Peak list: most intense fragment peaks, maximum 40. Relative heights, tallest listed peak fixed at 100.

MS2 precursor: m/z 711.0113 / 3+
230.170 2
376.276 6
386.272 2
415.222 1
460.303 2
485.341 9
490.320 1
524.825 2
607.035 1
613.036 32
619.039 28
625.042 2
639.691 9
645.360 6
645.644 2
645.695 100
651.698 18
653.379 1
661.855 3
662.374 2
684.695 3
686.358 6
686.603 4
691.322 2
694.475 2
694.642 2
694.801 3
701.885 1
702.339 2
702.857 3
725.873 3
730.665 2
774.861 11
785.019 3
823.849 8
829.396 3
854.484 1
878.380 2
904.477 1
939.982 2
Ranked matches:
#1 (+229.16)-RVPS(+79.97)S(+79.97)S(+79.97)EK(+229.16)ADK(+229.16) [highly likely]
Modified residues: a TMT 6/10/11-plex tag on the N-terminus, phosphorylation on S4, phosphorylation on S5, phosphorylation on S6, a TMT 6/10/11-plex tag on K8 and a TMT 6/10/11-plex tag on K11
Chemical formula: C73[13C]12H149N19[15N]3O34P3
Precursor mass error: -0.6 ppm
Explained intensity: 16%
Bond coverage: 5 of 10
From protein: Uncharacterized protein (PF3D7_0932000, C0H583)
Organism: Plasmodium falciparum
Observed mass: 2130.012 Da
Stretches of unproven order: P3-S6, K8-D10
Fragment assignments: y1 +K(+229.16) = 376.276; y4 2+ +K(+229.16)AD = 460.303; y5 2+ +E = 524.825; y9 2+ = 823.849; b1 +(+229.16)-R = 386.272; b2 +V = 485.341; b10 2+ = 878.380; y9-H3PO4 2+ = 774.861; b10-H3PO4 2+ = 829.396; tag ion = 230.170

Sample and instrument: The sample was sourced from Plasmodium falciparum 3D7. Sample conditions: strain: 3D7 DiCre PP7-HA:loxP; material: schizonts (saponin-lysed parasite pellet); medium: RPMI 1640 with Albumax II in human erythrocytes; extract: SMOAC phosphopeptide enrichment, basic reversed-phase fractionation; tmt channels: vehicle (DMSO) vs rapamycin-induced PP7 disruption, 5 each; fraction: fraction 4. Enzyme used for proteolysis: trypsin. MS2 spectra: CID, acquired on Orbitrap Eclipse.